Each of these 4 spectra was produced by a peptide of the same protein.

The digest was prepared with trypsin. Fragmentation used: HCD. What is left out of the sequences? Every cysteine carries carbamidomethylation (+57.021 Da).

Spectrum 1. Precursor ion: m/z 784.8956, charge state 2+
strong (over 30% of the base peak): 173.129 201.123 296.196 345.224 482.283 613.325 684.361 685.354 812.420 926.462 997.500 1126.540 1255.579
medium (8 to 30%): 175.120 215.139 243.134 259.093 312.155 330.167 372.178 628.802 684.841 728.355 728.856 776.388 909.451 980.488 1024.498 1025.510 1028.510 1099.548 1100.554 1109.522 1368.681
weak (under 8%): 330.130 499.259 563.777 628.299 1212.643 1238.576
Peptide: LSLEEANQAMHGLR
Probability correct: 0.99
Annotation: 175.120 is y1 +R, 345.224 is y3 +GL, 482.283 is y4 +H, 613.325 is y5 +M, 684.361 is y6 +A, 812.420 is y7 +Q, 926.462 is y8 +N, 997.500 is y9 +A, 499.259 is y9 2+, 1126.540 is y10 +E, 563.777 is y10 2+, 1255.579 is y11 +E, 628.299 is y11 2+, 1368.681 is y12 +L, 684.841 is y12 2+, 728.355 is y13 2+ +S, 201.123 is b2 +LS, 1109.522 is y10-NH3, 1238.576 is y11-NH3, 296.196 is b3-H2O, 173.129 is a2, 776.388 is precursor-NH3 2+, 215.139 is LE-CO internal, 243.134 is LE internal, 259.093 is EE internal, 312.155 is SLE-H2O internal, 330.130 is EEA internal, 330.167 is SLE internal, 372.178 is LEE internal, 628.802 is y11 2+ 13C, 728.856 is y13 2+ 13C

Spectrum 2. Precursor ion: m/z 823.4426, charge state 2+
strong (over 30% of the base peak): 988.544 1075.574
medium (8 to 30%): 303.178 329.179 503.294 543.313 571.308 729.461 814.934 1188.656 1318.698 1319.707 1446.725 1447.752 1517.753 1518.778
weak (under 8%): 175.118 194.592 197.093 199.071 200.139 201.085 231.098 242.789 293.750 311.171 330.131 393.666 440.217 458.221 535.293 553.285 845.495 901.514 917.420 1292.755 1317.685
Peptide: KAEEISSGDLITVAGR
Probability correct: 0.99
Annotation: 175.118 is y1 +R, 303.178 is y3 +AG, 503.294 is y5 +TV, 729.461 is y7 +LI, 901.514 is y9 +GD, 988.544 is y10 +S, 1075.574 is y11 +S, 1188.656 is y12 +I, 1317.685 is y13 +E, 1446.725 is y14 +E, 1517.753 is y15 +A, 200.139 is b2 +KA, 329.179 is b3 +E, 458.221 is b4 +E, 571.308 is b5 +I, 917.420 is b9, 311.171 is b3-H2O, 440.217 is b4-H2O, 543.313 is a5, 814.934 is precursor-NH3 2+, 201.085 is AE internal, 330.131 is AEE internal, 1318.698 is y13 13C, 1319.707 is y13 13C2

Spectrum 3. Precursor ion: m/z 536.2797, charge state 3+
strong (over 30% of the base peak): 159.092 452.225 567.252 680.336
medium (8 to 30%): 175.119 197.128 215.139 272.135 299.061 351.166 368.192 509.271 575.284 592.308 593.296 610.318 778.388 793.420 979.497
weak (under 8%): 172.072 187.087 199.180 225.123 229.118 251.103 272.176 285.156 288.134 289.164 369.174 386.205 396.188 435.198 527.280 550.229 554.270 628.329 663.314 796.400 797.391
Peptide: EIGNLTWILDYNR
Probability correct: 0.99
Annotation: 175.119 is y1 +R, 289.164 is y2 +N, 452.225 is y3 +Y, 567.252 is y4 +D, 680.336 is y5 +L, 793.420 is y6 +I, 979.497 is y7 +W, 527.280 is b5, 628.329 is b6 +T, 272.135 is y2-NH3, 435.198 is y3-NH3, 550.229 is y4-NH3, 663.314 is y5-NH3, 225.123 is b2-H2O, 396.188 is b4-H2O, 509.271 is b5-H2O, 610.318 is b6-H2O, 796.400 is b7-H2O, 215.139 is a2, 172.072 is GN internal, 229.118 is LD internal, 285.156 is IGN internal, 288.134 is TW internal, 386.205 is GNLT internal, 159.092 is immonium W

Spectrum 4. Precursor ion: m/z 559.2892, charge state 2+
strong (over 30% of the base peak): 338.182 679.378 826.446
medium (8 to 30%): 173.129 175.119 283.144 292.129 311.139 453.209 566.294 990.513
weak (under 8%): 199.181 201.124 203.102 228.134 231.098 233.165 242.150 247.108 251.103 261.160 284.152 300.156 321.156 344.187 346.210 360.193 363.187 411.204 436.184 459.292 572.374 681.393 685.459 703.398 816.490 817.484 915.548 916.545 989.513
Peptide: GAYFLIDYR
Probability correct: 0.99
Annotation: 175.119 is y1 +R, 338.182 is y2 +Y, 453.209 is y3 +D, 566.294 is y4 +I, 679.378 is y5 +L, 826.446 is y6 +F, 989.513 is y7 +Y, 292.129 is b3 +GAY, 321.156 is y2-NH3, 436.184 is y3-NH3, 233.165 is FL-CO internal, 261.160 is FL internal, 283.144 is YF-CO internal, 311.139 is YF internal, 990.513 is y7 13C

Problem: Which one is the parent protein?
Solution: Pyruvate dehydrogenase E1 component (B9G79_16325, A0A1Z3NC53, Bdellovibrio bacteriovorus).

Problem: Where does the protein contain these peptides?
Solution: LSLEEANQAMHGLR (101-114), EIGNLTWILDYNR (199-211), GAYFLIDYR (736-744), KAEEISSGDLITVAGR (820-835).

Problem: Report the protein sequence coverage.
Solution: Covered: 52 of 938 residues = 6%.